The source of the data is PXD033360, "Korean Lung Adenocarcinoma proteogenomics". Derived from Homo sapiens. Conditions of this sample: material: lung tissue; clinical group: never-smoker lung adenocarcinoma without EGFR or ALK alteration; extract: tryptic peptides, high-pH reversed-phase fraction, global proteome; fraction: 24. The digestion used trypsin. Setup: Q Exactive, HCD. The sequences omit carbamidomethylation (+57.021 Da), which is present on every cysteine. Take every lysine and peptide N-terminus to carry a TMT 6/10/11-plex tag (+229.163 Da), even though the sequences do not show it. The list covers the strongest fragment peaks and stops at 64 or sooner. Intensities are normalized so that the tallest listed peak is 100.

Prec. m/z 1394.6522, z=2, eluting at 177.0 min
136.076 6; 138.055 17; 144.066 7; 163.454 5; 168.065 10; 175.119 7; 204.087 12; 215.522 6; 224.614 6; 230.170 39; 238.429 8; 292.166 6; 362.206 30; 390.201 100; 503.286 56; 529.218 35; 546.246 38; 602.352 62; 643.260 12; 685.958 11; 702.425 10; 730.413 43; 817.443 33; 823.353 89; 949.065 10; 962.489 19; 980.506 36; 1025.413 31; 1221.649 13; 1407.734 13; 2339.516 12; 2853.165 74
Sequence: CIVQSYLQWLQDSDYNPNCR
Reliability: 99%
Modified residues: only the fixed ones; Elemental formula: C118[13C]4H183N32[15N]O38S2; Calculated mass: 2787.2948 Da; Mass error: -1.8 ppm; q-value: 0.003; Taxon: Homo sapiens; Order not shown by the fragments: L7-Q8, L10-D12, S13-D14, Y15-N16, P17-C19
Peak assignments: {"b1": 390.201, "y6": 823.353, "b3": 602.352, "b2": 503.286, "b4": 730.413, "cleaved tag": 230.170, "y4": 546.246, "b6": 980.506, "y4-NH3": 529.218, "b5": 817.443, "y8": 1025.413, "a1": 362.206, "b6-H2O": 962.489, "b9": 1407.734, "b8": 1221.649, "y5-NH3": 643.260, "y1": 175.119, "Imm-Y": 136.076}